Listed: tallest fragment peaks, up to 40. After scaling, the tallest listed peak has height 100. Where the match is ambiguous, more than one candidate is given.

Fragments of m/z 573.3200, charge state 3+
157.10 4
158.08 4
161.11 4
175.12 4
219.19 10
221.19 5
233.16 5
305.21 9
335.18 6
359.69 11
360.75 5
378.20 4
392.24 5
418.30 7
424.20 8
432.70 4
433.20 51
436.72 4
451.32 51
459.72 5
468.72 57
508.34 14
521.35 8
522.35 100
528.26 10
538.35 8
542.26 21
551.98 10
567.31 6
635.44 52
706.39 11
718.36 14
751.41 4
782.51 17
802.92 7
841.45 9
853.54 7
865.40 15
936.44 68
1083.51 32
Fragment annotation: y1 +K(itraq8) 451.32 | y2 +A 522.35 | y3 +I 635.44 | y4 +F 782.51 | y5 +A 853.54 | b1 +(itraq8)-S 392.24 | b5 718.36 | b6 +M(ox) 865.40 | b7 +A 936.44 | b8 +F 1083.51 | parent-CH4SO+++ 551.98 | parent-H2O+++ 567.31 | intact tag 305.21
Proposed sequence: (itraq8)-SGPDGM(ox)AFIAK(itraq8) (very strong)
Modifications: an iTRAQ 8-plex tag on the N-terminus, oxidation on M6 and an iTRAQ 8-plex tag on K11; Intensity explained: 57%; Bond coverage: 7 of 10; From protein: Coatomer gamma subunit appendage Ig-like subdomain domain-containing protein (PTTT1_LOCUS8588, A0A8J9SXD6); Residues: 254-264; Protein's organism: Phaeodactylum tricornutum; Precursor neutral mass: 1716.938 Da; Residues the ladder does not order: G2-G5

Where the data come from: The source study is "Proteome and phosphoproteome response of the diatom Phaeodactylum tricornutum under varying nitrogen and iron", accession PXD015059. The origin of the sample is Phaeodactylum tricornutum. Conditions of this sample: material: cells. Protein digestion was performed with trypsin. MS/MS acquired on LTQ Orbitrap Velos.